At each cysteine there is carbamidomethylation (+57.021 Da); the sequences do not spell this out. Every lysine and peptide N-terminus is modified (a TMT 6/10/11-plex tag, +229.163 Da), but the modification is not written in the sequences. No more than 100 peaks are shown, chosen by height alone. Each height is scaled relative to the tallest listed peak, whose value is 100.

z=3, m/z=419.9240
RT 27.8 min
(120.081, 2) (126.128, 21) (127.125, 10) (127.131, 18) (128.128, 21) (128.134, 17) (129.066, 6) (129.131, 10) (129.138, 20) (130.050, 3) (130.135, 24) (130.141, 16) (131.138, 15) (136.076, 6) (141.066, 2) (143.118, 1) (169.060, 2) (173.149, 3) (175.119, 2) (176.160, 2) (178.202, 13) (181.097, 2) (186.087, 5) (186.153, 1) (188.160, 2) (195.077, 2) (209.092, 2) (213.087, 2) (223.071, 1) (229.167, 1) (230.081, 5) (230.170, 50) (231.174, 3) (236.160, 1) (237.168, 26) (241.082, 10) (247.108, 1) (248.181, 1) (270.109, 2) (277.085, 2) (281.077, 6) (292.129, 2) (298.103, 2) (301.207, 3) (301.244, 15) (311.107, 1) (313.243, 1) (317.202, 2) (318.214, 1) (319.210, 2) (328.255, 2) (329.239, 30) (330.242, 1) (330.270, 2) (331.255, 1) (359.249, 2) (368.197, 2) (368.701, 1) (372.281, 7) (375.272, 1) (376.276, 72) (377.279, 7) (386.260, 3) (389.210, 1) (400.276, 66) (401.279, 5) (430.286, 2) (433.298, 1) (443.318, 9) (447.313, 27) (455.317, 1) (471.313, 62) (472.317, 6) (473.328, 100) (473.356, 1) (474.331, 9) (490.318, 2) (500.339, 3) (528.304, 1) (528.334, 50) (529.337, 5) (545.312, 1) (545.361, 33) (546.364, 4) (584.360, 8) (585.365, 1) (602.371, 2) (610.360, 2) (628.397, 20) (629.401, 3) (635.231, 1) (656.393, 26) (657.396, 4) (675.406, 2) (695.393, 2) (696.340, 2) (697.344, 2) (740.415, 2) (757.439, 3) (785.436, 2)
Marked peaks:
376.276 → y1 +K
473.328 → y2 +P
237.168 → y2^2+
602.371 → y3 +E
329.239 → b1 +V
400.276 → b2 +A
471.313 → b3 +A
528.334 → b4 +G
656.393 → b5 +Q
785.436 → b6 +E
359.249 → y1-NH3
455.317 → y2-H2O
584.360 → y3-H2O
301.244 → a1
372.281 → a2
443.318 → a3
500.339 → a4
628.397 → a5
757.439 → a6
129.066 → internal AG
186.087 → internal GQ
230.170 → intact tag
126.128 → reporter
127.125 → reporter
127.131 → reporter
128.128 → reporter
128.134 → reporter
129.131 → reporter
129.138 → reporter
130.135 → reporter
130.141 → reporter
131.138 → reporter
231.174 → intact tag isotope
330.242 → b1 isotope
377.279 → y1 isotope
401.279 → b2 isotope
472.317 → b3 isotope
474.331 → y2 isotope
529.337 → b4 isotope
585.365 → y3-H2O isotope
629.401 → a5 isotope
657.396 → b5 isotope
Proposed peptides:
#1 VAAGQEPK | secure, 99%
Molecular formula: C50[13C]8H98N12[15N]2O16
Monoisotopic mass: 1256.7494 Da
Precursor mass error: +0.6 ppm
Cleavages seen: 7 of 7
Source protein: Adenosine 5'-monophosphoramidase HINT3 (Hint3, Q9CPS6)
Position in protein: 36-43
Neutral mass: 1256.750 Da

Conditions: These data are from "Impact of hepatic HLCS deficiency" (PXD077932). Taxonomy: Mus musculus. Digestion protease: trypsin. Instrument: Orbitrap Fusion Lumos; fragmentation: HCD.